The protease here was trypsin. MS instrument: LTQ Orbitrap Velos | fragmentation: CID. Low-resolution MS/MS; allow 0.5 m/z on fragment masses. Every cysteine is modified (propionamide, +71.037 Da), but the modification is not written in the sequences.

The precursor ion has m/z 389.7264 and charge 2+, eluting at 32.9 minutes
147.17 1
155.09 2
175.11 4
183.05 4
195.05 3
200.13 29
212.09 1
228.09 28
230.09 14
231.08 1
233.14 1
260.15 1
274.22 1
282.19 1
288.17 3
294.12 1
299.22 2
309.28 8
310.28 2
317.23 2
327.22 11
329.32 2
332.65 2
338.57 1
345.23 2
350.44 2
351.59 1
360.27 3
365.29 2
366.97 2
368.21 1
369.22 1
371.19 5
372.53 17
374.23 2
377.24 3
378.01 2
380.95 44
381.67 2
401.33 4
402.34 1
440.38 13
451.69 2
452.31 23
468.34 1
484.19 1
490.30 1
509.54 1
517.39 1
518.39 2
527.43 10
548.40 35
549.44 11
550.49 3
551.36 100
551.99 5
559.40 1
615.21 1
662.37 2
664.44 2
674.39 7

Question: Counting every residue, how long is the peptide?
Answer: It has 7 residues.

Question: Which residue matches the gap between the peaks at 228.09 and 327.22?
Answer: It works out to 99.13, which fits valine (V) (residue mass 99.07).

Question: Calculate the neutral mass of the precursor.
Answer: From (m/z − 1.00728) × 2 we get 777.438 Da.

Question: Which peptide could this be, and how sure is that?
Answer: NLVSAFK
Chance of being right: 99%

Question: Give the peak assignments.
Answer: 551.36 -> y5+; 380.95 -> prec-H2O++; 200.13 -> a2+; 228.09 -> b2+; 452.31 -> y4+; 327.22 -> b3+; 309.28 -> b3-H2O+; 299.22 -> a3+; 365.29 -> y3+

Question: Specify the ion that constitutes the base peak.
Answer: Assignment for m/z 551.36: y5+, i.e. the last 5 residues (VSAFK), charge 1+.